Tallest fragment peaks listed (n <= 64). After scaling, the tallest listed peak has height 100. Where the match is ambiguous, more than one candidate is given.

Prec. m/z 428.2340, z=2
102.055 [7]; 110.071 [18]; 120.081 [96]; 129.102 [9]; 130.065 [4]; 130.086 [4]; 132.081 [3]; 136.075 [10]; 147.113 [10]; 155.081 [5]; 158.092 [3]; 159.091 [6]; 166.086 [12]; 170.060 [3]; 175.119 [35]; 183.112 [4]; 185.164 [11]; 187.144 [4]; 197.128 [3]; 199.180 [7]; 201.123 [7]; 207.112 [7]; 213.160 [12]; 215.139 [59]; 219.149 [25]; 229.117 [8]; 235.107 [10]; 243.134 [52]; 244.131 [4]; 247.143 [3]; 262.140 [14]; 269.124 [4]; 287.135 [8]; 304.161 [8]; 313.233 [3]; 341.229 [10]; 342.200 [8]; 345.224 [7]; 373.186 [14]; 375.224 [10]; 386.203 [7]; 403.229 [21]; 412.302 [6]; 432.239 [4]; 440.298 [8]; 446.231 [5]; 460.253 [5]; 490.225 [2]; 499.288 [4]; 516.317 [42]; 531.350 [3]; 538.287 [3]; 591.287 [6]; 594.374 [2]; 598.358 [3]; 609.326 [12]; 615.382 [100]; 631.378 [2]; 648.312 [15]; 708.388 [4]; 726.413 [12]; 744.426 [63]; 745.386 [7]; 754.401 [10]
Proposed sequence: FVAYLDK
Probability: 0.99
Chemical formula: C42H62N8O11
Calculated monoisotopic mass: 854.4538 Da
Mass error: -0.4 ppm
Matched intensity: 23%
Source protein: DNA-binding transcriptional dual regulator (modE, Q1LQX3)
Observed mass: 854.453 Da
Stretches of unproven order: none
Explained peaks: 120.081 [imm(F)]; 129.102 [y1-H2O]; 130.086 [y1-NH3]; 136.075 [imm(Y)]; 147.113 [y1]; 219.149 [a2]; 244.131 [y2-H2O]; 247.143 [b2]; 262.140 [y2]; 375.224 [y3]; 538.287 [y4]; 609.326 [y5]; 708.388 [y6]

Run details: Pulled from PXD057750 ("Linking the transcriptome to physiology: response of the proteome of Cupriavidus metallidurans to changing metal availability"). This sample is of Cupriavidus metallidurans CH34 origin. Conditions of this sample: medium: Tris-buffered mineral salt medium with sodium gluconate. The protein sample was treated with trypsin for digestion. The instrument was Orbitrap Exploris 480, and the fragmentation method was HCD.